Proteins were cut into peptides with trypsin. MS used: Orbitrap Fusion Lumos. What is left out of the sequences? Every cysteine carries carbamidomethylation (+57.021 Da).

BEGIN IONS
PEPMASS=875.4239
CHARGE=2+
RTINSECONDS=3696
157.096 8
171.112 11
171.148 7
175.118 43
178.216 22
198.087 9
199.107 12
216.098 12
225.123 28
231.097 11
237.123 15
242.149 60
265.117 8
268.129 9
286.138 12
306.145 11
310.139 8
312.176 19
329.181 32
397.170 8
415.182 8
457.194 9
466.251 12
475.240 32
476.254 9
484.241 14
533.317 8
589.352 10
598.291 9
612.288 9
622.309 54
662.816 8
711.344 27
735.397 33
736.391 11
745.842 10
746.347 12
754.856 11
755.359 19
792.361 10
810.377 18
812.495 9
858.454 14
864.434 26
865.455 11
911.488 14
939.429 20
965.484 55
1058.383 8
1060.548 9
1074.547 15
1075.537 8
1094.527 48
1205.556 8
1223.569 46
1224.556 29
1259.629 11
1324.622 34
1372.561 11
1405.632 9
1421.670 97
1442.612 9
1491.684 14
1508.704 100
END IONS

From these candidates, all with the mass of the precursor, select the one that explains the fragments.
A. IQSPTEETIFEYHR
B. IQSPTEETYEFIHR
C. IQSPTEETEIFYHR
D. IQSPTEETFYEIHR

Answer: C (IQSPTEETEIFYHR). Matched b and y ions by option: 16 for A, 15 for B, 18 for C and 15 for D.

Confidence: 99%
Ion assignments: y1+ = 175.118, y2+ = 312.176, y3+ = 475.240, y4+ = 622.309, y5+ = 735.397, y6+ = 864.434, y7+ = 965.484, y8+ = 1094.527, y9+ = 1223.569, y9++ = 612.288, y10+ = 1324.622, y10++ = 662.816, y11+ = 1421.670, y11++ = 711.344, y12+ = 1508.704, y12++ = 754.856, b2+ = 242.149, b3+ = 329.181, y9-H2O+ = 1205.556, y12-NH3+ = 1491.684, y12-H2O++ = 745.842, y12-NH3++ = 746.347, y13-NH3++ = 810.377, b2-NH3+ = 225.123, internal-PT-CO = 171.112, internal-QS-H2O = 198.087, internal-PT = 199.107, internal-QS = 216.098, internal-TE = 231.097, internal-SPT-H2O = 268.129, internal-SPT = 286.138, internal-SPTE = 415.182, internal-PTEE = 457.194, y12++ iso1 = 755.359